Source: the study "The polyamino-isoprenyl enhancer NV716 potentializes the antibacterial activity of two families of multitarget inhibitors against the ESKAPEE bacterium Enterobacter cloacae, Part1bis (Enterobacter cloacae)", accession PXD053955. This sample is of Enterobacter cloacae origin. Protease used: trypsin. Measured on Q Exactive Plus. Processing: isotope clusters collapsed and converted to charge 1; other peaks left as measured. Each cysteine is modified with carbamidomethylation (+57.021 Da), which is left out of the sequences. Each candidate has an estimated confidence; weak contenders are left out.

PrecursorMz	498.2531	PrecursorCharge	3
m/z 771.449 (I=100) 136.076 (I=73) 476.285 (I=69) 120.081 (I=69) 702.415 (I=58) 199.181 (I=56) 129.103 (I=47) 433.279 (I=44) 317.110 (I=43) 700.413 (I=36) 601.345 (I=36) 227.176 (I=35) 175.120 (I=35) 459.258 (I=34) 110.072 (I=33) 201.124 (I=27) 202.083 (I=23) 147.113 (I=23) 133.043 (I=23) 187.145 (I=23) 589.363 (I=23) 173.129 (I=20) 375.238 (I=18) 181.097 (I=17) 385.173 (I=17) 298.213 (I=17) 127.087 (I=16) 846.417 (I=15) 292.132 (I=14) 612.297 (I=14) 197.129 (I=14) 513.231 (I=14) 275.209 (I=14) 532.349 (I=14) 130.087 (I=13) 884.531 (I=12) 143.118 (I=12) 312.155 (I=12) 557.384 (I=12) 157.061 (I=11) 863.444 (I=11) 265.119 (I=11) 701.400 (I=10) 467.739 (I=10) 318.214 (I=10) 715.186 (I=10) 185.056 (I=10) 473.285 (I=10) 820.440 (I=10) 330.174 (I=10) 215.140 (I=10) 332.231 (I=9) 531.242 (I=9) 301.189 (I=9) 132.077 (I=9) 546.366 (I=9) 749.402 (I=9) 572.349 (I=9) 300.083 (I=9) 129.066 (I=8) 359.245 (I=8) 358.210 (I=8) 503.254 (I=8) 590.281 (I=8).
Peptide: SNDLTVNCLTGK(+43.01)K
Reliability: 90%
Calculated monoisotopic mass: 1491.7351 Da
Precursor error: +1.6 ppm
Share of listed intensity explained: 31%
Observed mass: 1491.737 Da
Order not shown by the fragments: S1-N2, L4-T5
Peak annotations:
129.103  y1-H2O
130.087  y1-NH3
133.043  C(cam) immonium
147.113  y1
185.056  b2-NH3
202.083  b2
300.083  b3-NH3
301.189  y2-NH3
317.110  b3
318.214  y2
358.210  y3-NH3
375.238  y3
459.258  y4-NH3
476.285  y4
513.231  b5-H2O
531.242  b5
589.363  y5
612.297  b6-H2O
749.402  y6
846.417  y7-NH3
863.444  y7